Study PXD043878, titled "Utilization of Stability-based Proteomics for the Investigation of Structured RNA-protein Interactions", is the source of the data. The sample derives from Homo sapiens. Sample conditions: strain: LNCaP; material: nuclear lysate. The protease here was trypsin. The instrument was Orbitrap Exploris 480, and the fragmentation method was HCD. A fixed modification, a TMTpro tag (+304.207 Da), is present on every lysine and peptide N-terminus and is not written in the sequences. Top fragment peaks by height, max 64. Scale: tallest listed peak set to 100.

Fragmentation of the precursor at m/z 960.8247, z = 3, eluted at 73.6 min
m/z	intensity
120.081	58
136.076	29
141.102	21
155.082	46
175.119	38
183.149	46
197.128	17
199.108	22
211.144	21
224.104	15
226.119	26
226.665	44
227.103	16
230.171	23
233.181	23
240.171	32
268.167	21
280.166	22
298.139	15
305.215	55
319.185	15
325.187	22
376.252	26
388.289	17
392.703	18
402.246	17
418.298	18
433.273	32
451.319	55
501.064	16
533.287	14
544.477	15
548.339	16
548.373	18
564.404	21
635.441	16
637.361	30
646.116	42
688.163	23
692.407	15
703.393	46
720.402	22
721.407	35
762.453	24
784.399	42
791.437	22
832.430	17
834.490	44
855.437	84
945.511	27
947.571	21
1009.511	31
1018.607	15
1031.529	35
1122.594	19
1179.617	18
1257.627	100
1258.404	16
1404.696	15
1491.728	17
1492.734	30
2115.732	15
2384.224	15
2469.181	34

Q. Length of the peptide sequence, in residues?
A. It contains 25 residues.

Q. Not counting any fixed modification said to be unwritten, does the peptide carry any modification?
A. Yes, oxidation on M4.

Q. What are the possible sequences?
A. QFGM(ox)APGIGPISFPEAQEGLMGIGR, 99%

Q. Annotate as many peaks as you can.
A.
1257.627  y(12)
855.437  b(5)
120.081  imm. F
305.215  cleaved tag
703.393  y(7)
784.399  b(4)
175.119  y(1)
1031.529  y(10)
433.273  b(1)
1009.511  b(7)
1492.734  y(14) isotope
637.361  b(3)
945.511  b(7)-CH4SO
226.119  internal APG
325.187  internal PGIG
791.437  b(5)-CH4SO
720.402  b(4)-CH4SO
268.167  internal PGI
1122.594  b(8)
1179.617  b(9)
832.430  y(8)
1491.728  y(14)
402.246  y(4)
298.139  internal PEA
1404.696  y(13)
2384.224  y(24)-CH4SO
533.287  y(5)

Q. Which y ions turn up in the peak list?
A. y1, y4, y5, y7, y8, y10, y12, y13 and y14.

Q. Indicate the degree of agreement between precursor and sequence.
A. The calculated m/z comes out at 960.8284, for an error of -3.9 ppm.

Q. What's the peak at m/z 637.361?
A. The signal at m/z 637.361 is annotated b(3): the first 3 residues (QFG), charge 1+.

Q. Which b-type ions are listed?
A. b1, b3, b4, b5, b7, b8 and b9.